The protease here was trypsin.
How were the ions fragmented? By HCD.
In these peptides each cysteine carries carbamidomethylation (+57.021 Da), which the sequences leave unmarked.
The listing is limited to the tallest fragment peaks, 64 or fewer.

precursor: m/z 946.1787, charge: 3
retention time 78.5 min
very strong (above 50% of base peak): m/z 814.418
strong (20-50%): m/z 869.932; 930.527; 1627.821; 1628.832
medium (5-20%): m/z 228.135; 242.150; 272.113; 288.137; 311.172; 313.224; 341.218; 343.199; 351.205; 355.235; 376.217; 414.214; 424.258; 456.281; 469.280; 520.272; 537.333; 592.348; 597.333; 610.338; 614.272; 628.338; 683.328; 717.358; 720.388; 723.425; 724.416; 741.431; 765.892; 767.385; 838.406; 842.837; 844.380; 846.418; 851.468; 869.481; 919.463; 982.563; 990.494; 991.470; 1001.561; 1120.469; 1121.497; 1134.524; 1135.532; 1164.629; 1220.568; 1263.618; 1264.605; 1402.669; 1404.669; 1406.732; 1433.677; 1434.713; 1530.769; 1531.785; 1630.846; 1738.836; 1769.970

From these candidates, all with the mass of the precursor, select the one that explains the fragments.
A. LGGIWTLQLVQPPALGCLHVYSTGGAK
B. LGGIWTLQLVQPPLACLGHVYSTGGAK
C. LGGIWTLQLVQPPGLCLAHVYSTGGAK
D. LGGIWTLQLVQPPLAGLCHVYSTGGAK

LGGIWTLQLVQPPGLCLAHVYSTGGAK, listed as C. Matched b and y ions per candidate: 14 for A, 14 for B, 16 for C and 14 for D.

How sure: 99%
Peak labels: 228.135 (b3), 242.150 (internal LQ), 313.224 (a4), 341.218 (b4), 343.199 (internal TLQ), 355.235 (internal LQL), 414.214 (internal GGIW), 456.281 (internal TLQL), 520.272 (y6), 610.338 (b6-H2O), 628.338 (b6), 683.328 (y7), 717.358 (y14²⁺), 723.425 (b7-H2O), 741.431 (b7), 765.892 (y15²⁺), 814.418 (y16²⁺), 851.468 (b8-H2O), 869.481 (b8), 869.932 (y17-NH3²⁺), 919.463 (y9), 982.563 (b9), 990.494 (y10), 1263.618 (y12), 1530.769 (y15), 1531.785 (y15 13C), 1627.821 (y16), 1628.832 (y16 13C), 1738.836 (y17-NH3)